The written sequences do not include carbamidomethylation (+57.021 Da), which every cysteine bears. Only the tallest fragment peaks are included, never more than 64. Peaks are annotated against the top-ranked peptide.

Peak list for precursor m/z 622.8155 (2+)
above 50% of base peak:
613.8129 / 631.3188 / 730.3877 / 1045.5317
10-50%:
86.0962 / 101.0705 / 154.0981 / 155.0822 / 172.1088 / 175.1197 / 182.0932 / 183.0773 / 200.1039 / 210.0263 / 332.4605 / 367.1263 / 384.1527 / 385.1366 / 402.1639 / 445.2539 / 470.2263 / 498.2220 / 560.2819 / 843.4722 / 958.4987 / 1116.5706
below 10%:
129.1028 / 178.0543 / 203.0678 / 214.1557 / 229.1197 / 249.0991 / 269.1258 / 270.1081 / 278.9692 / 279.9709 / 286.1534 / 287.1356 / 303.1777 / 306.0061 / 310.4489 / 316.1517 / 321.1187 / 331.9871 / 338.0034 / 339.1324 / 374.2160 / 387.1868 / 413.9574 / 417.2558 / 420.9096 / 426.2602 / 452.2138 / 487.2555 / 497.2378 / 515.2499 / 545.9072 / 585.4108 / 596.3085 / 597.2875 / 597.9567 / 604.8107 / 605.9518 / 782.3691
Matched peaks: 175.1197 -> y1 +R, 303.1777 -> y2 +Q, 374.2160 -> y3 +A, 445.2539 -> y4 +A, 560.2819 -> y5 +D, 631.3188 -> y6 +A, 730.3877 -> y7 +V, 843.4722 -> y8 +I, 958.4987 -> y9 +D, 1045.5317 -> y10 +S, 1116.5706 -> y11 +A, 200.1039 -> b2 +QA, 287.1356 -> b3 +S, 402.1639 -> b4 +D, 515.2499 -> b5 +I, 286.1534 -> y2-NH3, 182.0932 -> b2-H2O, 183.0773 -> b2-NH3, 269.1258 -> b3-H2O, 270.1081 -> b3-NH3, 384.1527 -> b4-H2O, 385.1366 -> b4-NH3, 497.2378 -> b5-H2O, 498.2220 -> b5-NH3, 596.3085 -> b6-H2O, 597.2875 -> b6-NH3, 782.3691 -> b8-H2O, 101.0705 -> a1, 172.1088 -> a2, 487.2555 -> a5, 613.8129 -> precursor-H2O^2, 203.0678 -> int(SD), 229.1197 -> int(DI), 316.1517 -> int(SDI), 387.1868 -> int(ASDI), 86.0962 -> Imm-L/I
Candidates, best first:
  QASDIVADAAQR (confident, 99%)
Modified residues: none
Mass error: +0.6 ppm
Cleavages seen: 11 of 11
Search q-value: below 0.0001
Residues the ladder does not order: none

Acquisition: Protease: trypsin. Tandem mass spectra were obtained on Q Exactive.